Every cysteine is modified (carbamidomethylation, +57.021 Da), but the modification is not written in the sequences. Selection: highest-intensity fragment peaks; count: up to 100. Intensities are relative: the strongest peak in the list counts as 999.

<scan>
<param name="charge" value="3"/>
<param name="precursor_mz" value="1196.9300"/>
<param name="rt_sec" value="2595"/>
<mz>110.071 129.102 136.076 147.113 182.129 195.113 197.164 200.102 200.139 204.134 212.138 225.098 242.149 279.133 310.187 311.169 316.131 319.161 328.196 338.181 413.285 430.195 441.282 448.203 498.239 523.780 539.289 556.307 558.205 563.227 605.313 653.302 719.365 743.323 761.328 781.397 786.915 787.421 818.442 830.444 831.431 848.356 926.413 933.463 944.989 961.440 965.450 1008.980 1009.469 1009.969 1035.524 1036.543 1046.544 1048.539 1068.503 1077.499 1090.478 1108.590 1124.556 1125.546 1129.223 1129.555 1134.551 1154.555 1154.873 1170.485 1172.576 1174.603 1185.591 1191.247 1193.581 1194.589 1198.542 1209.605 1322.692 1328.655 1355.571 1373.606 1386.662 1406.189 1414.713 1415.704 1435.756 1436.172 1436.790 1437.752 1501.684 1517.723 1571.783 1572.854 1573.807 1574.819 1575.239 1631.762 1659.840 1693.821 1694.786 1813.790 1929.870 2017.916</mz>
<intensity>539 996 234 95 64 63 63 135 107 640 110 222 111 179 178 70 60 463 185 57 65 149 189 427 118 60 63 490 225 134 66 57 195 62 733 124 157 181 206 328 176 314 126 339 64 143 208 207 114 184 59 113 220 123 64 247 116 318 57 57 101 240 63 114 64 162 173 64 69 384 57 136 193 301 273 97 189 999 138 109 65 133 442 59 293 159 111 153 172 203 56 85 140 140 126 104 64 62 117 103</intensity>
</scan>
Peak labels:
110.071 H immonium
129.102 y1-H2O
136.076 Y immonium
147.113 y1
182.129 b2-H2O
200.102 internal AQ
200.139 b2
204.134 y2
212.138 b4-H2O++
225.098 internal HS
242.149 internal QL
310.187 b3-H2O
311.169 b3-NH3
316.131 internal SPM
319.161 y3
328.196 b3
338.181 internal IHS
413.285 a4
430.195 y4-H2O
441.282 b4
448.203 y4
523.780 b9++
539.289 b5-NH3
556.307 b5
558.205 internal PTDEN(deam)
563.227 y5
605.313 b10++
719.365 b6
743.323 y7-H2O
761.328 y7
786.915 b13++
787.421 b13++ 13C
818.442 b7
830.444 b14++
848.356 y8
933.463 b8
961.440 y9
965.450 y18++
1008.980 y19++
1035.524 b18-H2O++
1046.544 b9
1068.503 y20-H2O++
1077.499 y20++
1090.478 y10
1108.590 b19++
1125.546 y21-NH3++
1191.247 precursor-NH3+++
1209.605 b10
1322.692 b11
1328.655 y24++
1355.571 y13-H2O
1373.606 y13
1406.189 b25-NH3++
1414.713 b25++
1435.756 b12
1501.684 y14
1572.854 b13
Sequences that fit:
  KAQLDYVDLYLIHSPMSLKPGEELSPTDEN(deam)GK - 99%
Modified residues: deamidation on N30 | Calculated monoisotopic mass: 3587.7705 Da | Share of listed intensity explained: 73% | From protein: Aldo-keto reductase family 1 member C3 (AKR1C3, P42330) | Precursor neutral mass: 3587.768 Da | Order not shown by the fragments: K1-A2, P15-L18, P20-E22, P26-T27

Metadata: Species: Homo sapiens. Experimental condition: run type: fraction series; strain: HCCLM3; material: cells; health: hepatocellular carcinoma; method: Q Exactive, data-dependent LC-MS/MS. Note that fragmentation was by HCD.